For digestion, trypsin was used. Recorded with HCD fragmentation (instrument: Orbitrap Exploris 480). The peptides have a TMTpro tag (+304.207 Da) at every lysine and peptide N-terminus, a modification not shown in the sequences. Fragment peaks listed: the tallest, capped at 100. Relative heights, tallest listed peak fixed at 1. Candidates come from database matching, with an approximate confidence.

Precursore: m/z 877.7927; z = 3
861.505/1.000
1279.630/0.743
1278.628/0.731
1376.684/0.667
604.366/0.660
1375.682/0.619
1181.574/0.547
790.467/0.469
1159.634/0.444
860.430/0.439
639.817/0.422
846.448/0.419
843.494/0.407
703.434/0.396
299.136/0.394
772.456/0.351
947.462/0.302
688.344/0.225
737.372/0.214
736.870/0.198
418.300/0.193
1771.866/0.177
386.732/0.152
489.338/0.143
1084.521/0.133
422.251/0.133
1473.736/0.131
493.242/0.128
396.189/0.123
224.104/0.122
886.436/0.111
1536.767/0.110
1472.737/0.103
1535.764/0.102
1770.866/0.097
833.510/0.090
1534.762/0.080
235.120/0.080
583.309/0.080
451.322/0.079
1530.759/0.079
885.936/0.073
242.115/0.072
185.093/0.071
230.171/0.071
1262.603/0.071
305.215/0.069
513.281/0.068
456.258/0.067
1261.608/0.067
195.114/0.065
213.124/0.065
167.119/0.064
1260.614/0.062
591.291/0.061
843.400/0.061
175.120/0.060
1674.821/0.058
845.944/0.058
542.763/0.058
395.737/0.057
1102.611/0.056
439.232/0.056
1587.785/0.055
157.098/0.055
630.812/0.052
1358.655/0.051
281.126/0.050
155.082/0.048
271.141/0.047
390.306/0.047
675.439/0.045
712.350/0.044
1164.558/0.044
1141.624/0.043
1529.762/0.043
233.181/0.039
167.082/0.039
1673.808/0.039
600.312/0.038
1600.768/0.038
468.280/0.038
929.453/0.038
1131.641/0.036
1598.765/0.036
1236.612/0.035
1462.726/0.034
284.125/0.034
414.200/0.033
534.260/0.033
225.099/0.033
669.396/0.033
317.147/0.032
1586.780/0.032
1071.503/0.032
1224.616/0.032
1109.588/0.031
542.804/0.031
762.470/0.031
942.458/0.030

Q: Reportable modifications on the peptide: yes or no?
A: None.

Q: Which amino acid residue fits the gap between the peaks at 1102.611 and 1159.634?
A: With a residue mass of 57.021, glycine (G) matches the gap of 57.023.

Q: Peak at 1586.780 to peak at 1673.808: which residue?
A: The peaks are 87.028 apart, matching serine (S) with residue mass 87.032.

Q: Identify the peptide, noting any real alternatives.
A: LADVSAPSGGPPPPHSPYSGPPSR
Est. probability: 99%

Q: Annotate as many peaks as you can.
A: 861.505 (b6) | 1279.630 (y12 iso1) | 1278.628 (y12) | 1376.684 (y13 iso1) | 604.366 (b3) | 1375.682 (y13) | 1181.574 (y11) | 790.467 (b5) | 1159.634 (b10) | 860.430 (y8) | 639.817 (y12^2) | 843.494 (b6-H2O) | 703.434 (b4) | 299.136 (int. PSGG) | 772.456 (b5-H2O) | 947.462 (y9) | 688.344 (y13^2) | 737.372 (y14^2 iso1) | 736.870 (y14^2) | 418.300 (b1) | 1771.866 (y18 iso1) | 489.338 (b2) | 1084.521 (y10) | 1473.736 (y14 iso1) | 493.242 (int. PSGGPP) | 396.189 (int. PSGGP) | 224.104 (int. PSG-H2O) | 886.436 (y18^2 iso1) | 1472.737 (y14) | 1770.866 (y18) | 833.510 (a6) | 235.120 (int. PH) | 1530.759 (y15 iso1) | 885.936 (y18^2) | 242.115 (int. PSG) | 185.093 (int. PS) | 1262.603 (y12-NH3 iso1) | 305.215 (tag ion) | 513.281 (y5) | 456.258 (y4) | 1261.608 (y12-NH3) | 195.114 (int. PP) | 167.119 (int. PP-CO) | 1260.614 (y12-H2O) | 591.291 (y11^2) | 843.400 (y8-NH3) | 175.120 (y1) | 1674.821 (y17 iso1) | 542.763 (y10^2) | 1102.611 (b9) | 439.232 (y4-NH3) | 1587.785 (y16 iso1) | 157.098 (int. PS-CO) | 630.812 (y12-H2O^2) | 1358.655 (y13-NH3) | 155.082 (int. GP) | 390.306 (a1) | 675.439 (a4) | 1164.558 (y11-NH3) | 1141.624 (b10-H2O) | 1529.762 (y15) | 167.082 (int. PS-H2O) | 1673.808 (y17) | 600.312 (y6) | 929.453 (y9-H2O) | 1131.641 (a10) | 225.099 (int. HS) | 1586.780 (y16) | 762.470 (a5)

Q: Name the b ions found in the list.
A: b1, b2, b3, b4, b5, b6, b9 and b10.

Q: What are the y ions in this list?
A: y1, y4, y5, y6, y8, y9, y10, y11, y12, y13, y14, y15, y16, y17 and y18.